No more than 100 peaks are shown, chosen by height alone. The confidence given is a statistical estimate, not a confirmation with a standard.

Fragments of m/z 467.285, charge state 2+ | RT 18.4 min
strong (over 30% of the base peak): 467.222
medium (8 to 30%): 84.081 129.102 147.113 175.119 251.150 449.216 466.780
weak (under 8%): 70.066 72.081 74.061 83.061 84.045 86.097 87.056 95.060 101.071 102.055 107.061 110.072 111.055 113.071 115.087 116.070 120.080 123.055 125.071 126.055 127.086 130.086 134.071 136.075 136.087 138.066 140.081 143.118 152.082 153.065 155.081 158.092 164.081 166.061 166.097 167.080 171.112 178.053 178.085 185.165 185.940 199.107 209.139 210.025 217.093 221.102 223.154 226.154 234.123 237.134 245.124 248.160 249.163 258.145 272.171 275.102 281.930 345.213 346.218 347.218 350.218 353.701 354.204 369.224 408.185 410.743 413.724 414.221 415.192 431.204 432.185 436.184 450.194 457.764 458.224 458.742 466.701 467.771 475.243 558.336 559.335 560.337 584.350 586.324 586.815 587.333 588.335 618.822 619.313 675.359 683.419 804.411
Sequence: LHVSKPPR (prob. 99%)
Elemental formula: C42H72N14O10
Calculated monoisotopic mass: 932.5556 Da
Explained intensity: 21%
Bond coverage: 7 of 7
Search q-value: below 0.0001
Taxon: Mus musculus
Observed mass: 932.555 Da
Interpreted peaks: 70.066: P immonium, 72.081: V immonium, 84.081: K-NH3 immonium, 86.097: L/I immonium, 110.072: H immonium, 158.092: y1-NH3, 175.119: y1, 223.154: a2, 249.163: y4 2+, 251.150: b2, 272.171: y2, 350.218: b3, 369.224: y3, 410.743: y7 2+, 584.350: y5, 683.419: y6

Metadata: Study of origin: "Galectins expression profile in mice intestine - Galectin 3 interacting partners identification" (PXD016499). The biological source of the sample is Mus musculus. Sample conditions: strain: C57BL/6; material: jejunum enterocytes. Proteins were cut into peptides with trypsin. Peptides were fragmented with HCD.